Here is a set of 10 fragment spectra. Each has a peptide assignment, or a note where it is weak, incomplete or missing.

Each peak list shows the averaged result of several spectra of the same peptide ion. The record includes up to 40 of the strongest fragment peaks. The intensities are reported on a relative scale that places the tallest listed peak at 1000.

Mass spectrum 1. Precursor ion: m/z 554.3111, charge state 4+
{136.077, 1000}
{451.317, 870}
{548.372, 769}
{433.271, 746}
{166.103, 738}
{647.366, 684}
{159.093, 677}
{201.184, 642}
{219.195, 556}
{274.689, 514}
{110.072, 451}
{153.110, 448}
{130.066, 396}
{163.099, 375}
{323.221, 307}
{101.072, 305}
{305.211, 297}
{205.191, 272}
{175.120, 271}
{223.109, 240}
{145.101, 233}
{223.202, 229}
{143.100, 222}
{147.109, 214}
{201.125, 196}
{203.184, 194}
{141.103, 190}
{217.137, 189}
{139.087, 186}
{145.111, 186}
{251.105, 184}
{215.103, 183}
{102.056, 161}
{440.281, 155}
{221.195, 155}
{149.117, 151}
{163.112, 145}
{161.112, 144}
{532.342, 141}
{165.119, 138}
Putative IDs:
- (itraq8)-QVDLQSYLEANTPK(itraq8) (prob. 90%)
Formula: C84[13C]14H160N24[15N]2O31
Fragment ions: 101.07 imm. Q, 102.06 imm. E, 136.08 imm. Y, 274.69 y2++, 305.21 cleaved tag, 433.27 b1, 451.32 y1, 532.34 b2, 548.37 y2, 647.37 b3

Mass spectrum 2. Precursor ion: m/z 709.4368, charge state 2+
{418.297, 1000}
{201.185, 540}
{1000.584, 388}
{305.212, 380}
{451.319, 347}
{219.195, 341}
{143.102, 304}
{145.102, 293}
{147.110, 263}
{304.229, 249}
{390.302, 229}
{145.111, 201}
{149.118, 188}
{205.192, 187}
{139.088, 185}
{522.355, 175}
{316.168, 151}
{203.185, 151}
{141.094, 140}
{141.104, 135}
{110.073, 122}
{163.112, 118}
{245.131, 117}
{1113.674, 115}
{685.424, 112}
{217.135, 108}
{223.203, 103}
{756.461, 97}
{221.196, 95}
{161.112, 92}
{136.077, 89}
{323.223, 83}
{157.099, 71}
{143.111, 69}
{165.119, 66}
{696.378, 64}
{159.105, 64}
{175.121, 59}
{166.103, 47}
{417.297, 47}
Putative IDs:
- (itraq8)-LPFAYAK(itraq8) (prob. 99%)
Formula: C55[13C]14H108N14[15N]2O15
Fragment ions: 136.08 imm. Y, 305.21 cleaved tag, 316.17 int(PFA), 390.30 a1, 418.30 b1, 451.32 y1, 522.36 y2, 685.42 y3, 756.46 y4, 1000.58 y6

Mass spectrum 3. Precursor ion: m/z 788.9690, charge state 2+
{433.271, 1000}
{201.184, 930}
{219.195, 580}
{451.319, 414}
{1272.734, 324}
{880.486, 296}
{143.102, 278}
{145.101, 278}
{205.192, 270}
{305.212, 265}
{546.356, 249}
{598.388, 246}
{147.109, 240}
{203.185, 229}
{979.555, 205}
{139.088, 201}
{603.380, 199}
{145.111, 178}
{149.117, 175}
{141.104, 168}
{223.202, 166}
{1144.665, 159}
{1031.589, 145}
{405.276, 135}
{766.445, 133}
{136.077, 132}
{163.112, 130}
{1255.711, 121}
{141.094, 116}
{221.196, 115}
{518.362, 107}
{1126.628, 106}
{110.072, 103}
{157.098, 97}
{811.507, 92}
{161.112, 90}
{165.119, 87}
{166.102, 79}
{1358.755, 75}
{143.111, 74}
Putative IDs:
- (itraq8)-QLGYNVFK(itraq8) (prob. 99%)
Formula: C60[13C]14H117N17[15N]2O18
Fragment ions: 136.08 imm. Y, 305.21 cleaved tag, 405.28 a1, 433.27 b1, 451.32 y1, 518.36 a2, 546.36 b2, 598.39 y2, 603.38 b3, 766.45 b4, 811.51 y4, 880.49 b5, 979.56 b6, 1031.59 y6, 1126.63 b7, 1144.67 y7

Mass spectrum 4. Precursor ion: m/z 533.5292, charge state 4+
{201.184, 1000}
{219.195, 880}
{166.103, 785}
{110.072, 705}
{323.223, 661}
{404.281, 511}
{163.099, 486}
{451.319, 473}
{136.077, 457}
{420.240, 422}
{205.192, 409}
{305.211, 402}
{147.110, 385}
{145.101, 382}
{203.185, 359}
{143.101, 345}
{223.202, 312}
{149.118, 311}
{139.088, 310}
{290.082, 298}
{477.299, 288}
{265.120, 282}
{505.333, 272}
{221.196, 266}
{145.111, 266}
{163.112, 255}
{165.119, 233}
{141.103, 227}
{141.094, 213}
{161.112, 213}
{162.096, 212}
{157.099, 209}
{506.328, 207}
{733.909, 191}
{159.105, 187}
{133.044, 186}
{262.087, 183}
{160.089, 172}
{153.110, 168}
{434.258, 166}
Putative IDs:
- (itraq8)-VC(cam)EYIAETSAHDK(itraq8) (prob. 60%)
- anything else (prob. 40%)
Fragment ions: 110.07 imm. H, 133.04 imm. C(cam), 136.08 imm. Y, 305.21 cleaved tag, 404.28 b1, 451.32 y1

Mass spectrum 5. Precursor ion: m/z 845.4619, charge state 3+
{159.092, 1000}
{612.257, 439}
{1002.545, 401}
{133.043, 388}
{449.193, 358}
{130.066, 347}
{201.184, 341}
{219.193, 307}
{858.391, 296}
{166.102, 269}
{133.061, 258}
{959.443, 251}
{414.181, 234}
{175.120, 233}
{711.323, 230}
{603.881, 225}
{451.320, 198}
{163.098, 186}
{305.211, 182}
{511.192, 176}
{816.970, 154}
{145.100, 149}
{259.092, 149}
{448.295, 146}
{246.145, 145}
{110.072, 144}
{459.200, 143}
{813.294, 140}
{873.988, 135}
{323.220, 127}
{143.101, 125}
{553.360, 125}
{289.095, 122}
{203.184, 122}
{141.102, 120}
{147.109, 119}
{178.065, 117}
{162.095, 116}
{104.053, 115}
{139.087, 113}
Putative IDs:
- (itraq8)-TGK(itraq8)PITPEAENAADWVLN (prob. 90%)
Formula: C99[13C]14H180N28[15N]2O35
Fragment ions: 133.06 y1, 159.09 imm. W, 246.15 y2, 305.21 cleaved tag, 448.30 b3++, 553.36 b5++, 603.88 b6++, 612.26 int(PEAENA), 816.97 b10++, 873.99 b11++, 1002.55 b14++

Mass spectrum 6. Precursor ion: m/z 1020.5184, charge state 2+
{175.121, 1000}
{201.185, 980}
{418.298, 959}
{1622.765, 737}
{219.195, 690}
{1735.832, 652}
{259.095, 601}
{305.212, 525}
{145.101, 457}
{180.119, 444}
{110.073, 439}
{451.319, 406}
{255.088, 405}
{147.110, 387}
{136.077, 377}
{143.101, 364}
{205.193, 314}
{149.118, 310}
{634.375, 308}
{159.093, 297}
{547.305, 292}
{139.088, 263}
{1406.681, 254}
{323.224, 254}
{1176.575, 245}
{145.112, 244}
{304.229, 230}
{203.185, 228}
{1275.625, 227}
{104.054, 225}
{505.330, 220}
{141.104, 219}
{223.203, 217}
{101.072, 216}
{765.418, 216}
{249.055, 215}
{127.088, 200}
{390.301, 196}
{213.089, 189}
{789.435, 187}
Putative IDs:
- (itraq8)-LSEMVEEELEQMIR (prob. 99%)
Formula: C79[13C]7H146N21[15N]O30S2
Fragment ions: 101.07 imm. Q, 104.05 imm. M, 175.12 y1, 305.21 cleaved tag, 390.30 a1, 418.30 b1, 505.33 b2, 547.31 y4, 634.38 b3, 765.42 b4, 789.44 y6, 1176.58 y9, 1275.63 y10, 1406.68 y11, 1622.77 y13, 1735.83 b12-NH3

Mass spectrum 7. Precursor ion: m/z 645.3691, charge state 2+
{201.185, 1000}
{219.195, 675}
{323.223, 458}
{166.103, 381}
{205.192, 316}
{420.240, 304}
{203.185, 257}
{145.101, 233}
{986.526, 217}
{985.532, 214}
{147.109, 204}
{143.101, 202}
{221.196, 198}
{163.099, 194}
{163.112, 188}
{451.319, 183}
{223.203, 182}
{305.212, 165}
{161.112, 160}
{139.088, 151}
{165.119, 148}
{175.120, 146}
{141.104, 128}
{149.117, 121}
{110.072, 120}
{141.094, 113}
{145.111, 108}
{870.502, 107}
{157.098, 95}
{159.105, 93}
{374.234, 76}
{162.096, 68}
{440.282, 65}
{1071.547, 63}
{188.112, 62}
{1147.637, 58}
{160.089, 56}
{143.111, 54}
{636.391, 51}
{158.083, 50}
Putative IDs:
- (itraq8)-N(deam)SFGGAK(itraq8) (prob. 90%)
Formula: C43[13C]14H92N14[15N]2O17
Fragment ions: 305.21 cleaved tag, 420.24 b1, 451.32 y1, 636.39 y4, 870.50 y6

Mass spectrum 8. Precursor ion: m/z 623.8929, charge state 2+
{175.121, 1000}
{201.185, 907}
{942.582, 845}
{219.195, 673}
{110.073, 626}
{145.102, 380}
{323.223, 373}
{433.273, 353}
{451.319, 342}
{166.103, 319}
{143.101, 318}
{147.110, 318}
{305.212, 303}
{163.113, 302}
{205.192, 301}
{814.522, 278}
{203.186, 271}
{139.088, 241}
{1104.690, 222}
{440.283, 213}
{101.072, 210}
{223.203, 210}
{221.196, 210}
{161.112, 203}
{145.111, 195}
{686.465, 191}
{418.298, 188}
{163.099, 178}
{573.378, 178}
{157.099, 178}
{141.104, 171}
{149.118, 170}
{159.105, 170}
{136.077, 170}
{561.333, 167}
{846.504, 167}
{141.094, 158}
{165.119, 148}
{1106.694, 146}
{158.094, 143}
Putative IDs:
- (itraq8)-QQLTALIR (prob. 99%)
Formula: C48[13C]7H99N16[15N]O15
Fragment ions: 101.07 imm. Q, 158.09 y1-NH3, 175.12 y1, 305.21 cleaved tag, 433.27 b1, 561.33 b2, 573.38 y5, 686.47 y6, 814.52 y7, 846.50 b5, 942.58 b6-NH3

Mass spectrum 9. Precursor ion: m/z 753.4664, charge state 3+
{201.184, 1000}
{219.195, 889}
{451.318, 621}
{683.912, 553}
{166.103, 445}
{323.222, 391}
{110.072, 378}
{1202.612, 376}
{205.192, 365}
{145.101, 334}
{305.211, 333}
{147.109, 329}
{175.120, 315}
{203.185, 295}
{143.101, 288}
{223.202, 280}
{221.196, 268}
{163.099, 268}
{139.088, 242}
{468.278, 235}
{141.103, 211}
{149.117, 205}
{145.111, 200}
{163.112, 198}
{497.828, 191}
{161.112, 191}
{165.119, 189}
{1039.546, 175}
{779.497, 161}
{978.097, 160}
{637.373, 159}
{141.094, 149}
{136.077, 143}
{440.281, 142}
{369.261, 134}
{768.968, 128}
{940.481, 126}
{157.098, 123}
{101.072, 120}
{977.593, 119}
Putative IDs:
- (itraq8)-K(itraq8)LGSIGSDLGASIK(itraq8) (prob. 90%)
Formula: C79[13C]21H176N25[15N]3O29
Fragment ions: 305.21 cleaved tag, 369.26 b1++, 451.32 y1, 497.83 b4++, 683.91 b8++, 768.97 b10++, 779.50 y5

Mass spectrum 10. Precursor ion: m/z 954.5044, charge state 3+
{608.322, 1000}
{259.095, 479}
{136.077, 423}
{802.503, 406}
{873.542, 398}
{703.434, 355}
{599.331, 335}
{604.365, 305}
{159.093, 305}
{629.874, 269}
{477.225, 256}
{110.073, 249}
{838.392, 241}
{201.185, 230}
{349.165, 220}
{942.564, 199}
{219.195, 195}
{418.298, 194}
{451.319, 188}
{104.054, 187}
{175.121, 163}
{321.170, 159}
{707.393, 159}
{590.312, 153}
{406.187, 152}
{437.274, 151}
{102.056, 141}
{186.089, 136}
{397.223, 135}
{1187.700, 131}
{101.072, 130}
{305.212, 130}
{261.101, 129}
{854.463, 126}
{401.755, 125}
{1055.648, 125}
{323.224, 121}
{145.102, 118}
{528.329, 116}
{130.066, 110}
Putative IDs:
- (itraq8)-LADVVASLNADSEYAAIFVPGGHGAL (prob. 90%)
Formula: C122[13C]7H201N32[15N]O40
Fragment ions: 102.06 imm. E, 110.07 imm. H, 136.08 imm. Y, 186.09 int(NA), 305.21 cleaved tag, 349.17 int(PGGH), 397.22 y4, 406.19 int(PGGHG), 418.30 b1, 477.23 int(PGGHGA), 604.37 b3, 608.32 y7, 703.43 b4, 707.39 y8, 802.50 b5, 854.46 y9, 873.54 b6, 942.56 b7-H2O, 1055.65 b8-H2O, 1187.70 b9

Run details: The biological material was derived from Escherichia coli. For these spectra the fragmentation method was HCD.